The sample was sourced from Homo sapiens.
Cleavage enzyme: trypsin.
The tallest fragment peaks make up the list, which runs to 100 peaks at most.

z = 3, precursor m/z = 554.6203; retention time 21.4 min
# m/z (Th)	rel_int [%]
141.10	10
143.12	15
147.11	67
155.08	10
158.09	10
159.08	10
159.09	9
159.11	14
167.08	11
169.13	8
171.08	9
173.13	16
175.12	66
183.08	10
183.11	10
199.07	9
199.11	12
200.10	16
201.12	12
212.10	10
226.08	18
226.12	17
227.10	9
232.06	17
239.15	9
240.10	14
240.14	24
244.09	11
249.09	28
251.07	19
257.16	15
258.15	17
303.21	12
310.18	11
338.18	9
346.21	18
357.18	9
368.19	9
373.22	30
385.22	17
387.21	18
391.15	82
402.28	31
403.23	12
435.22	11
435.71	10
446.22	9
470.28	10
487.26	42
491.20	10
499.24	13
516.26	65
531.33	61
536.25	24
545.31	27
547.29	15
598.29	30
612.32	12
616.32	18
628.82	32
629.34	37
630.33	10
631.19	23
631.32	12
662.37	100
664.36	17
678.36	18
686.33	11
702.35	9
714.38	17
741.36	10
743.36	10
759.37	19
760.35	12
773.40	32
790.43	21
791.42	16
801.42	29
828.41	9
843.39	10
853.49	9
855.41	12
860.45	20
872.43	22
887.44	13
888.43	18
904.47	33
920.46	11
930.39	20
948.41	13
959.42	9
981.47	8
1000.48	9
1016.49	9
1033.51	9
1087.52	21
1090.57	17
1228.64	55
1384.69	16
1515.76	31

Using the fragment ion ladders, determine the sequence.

From precursor m/z 554.6203 and charge 3+, the neutral mass comes to 1660.839 Da.

y ions: C-terminus first, starting mass water plus a proton (19.018):
y1 147.11: +128.09 = K
y2 303.21: +156.10 = R
y3 402.28: +99.07 = V
y4 531.33: +129.05 = E
y5 662.37: +131.04 = M
y6 790.43: +128.06 = Q
y7 904.47: +114.04 = N
y8 1033.51: +129.04 = E
End of the y ladder to MH+: 628.34 = an open gap

b-ion ladder, read starting at the N-terminus, from a single proton (1.007):
b2 257.16: +256.15 = possibly K + Q (order not shown)
b3 385.22: +128.06 = Q
b4 516.26: +131.04 = M
b5 629.34: +113.08 = L/I
b7 872.43: +243.09 = possibly D + Q, or E + N, or G + W (order not shown)
b8 1000.48: +128.05 = Q

What the steps support is [256.15]QMLENQMEVRK; they leave the rest open. Read L as L or I.

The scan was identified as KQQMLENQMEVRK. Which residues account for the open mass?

Gap 256.15 -> KQ (256.154)
Total: 1660.839 Da calculated, 1660.839 Da from the precursor.

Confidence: 99%
Assigned peaks:
- 147.11: y(1)
- 303.21: y(2)
- 402.28: y(3)
- 531.33: y(4)
- 662.37: y(5)
- 790.43: y(6)
- 904.47: y(7)
- 1033.51: y(8)
- 257.16: b(2)
- 385.22: b(3)
- 516.26: b(4)
- 629.34: b(5)
- 872.43: b(7)
- 1000.48: b(8)
- 1515.76: b(12)
- 773.40: y(6)-NH3
- 387.21: y(6)-NH3(2+)
- 887.44: y(7)-NH3
- 1016.49: y(8)-NH3
- 239.15: b(2)-H2O
- 240.14: b(2)-NH3
- 368.19: b(3)-NH3
- 499.24: b(4)-NH3
- 612.32: b(5)-NH3
- 741.36: b(6)-NH3
- 855.41: b(7)-NH3
- 357.18: LEN internal